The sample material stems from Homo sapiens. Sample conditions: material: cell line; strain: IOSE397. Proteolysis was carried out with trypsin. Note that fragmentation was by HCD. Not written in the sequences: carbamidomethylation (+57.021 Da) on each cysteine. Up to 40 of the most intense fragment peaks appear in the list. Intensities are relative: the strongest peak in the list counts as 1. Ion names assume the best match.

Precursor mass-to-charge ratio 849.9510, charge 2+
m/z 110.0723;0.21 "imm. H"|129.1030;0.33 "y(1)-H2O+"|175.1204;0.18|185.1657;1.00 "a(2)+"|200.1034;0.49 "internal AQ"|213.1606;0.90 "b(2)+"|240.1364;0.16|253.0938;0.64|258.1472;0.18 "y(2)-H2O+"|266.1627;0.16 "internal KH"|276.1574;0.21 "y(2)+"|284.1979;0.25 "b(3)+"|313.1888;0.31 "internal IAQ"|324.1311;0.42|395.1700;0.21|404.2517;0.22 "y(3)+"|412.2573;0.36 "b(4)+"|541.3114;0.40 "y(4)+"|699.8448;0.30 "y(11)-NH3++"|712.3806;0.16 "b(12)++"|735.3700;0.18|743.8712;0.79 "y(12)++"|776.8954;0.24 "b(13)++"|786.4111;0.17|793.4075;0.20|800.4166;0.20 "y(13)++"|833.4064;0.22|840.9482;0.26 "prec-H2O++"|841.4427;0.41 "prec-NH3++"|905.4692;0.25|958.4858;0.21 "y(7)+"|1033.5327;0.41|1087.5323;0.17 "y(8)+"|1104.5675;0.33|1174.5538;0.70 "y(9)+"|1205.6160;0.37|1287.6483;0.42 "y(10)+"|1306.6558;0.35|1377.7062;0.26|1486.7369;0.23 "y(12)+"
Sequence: VIAQLSECEKHKEK, high
Modifications: only the fixed ones; Elemental formula: C72H123N21O24S; Precursor mass error: +6.1 ppm; Bonds covered: 11 of 13; From protein: DNA repair protein RAD50 (RAD50, Q92878); Location: 983-996; Neutral mass: 1697.887 Da; Order not shown by the fragments: C8-K10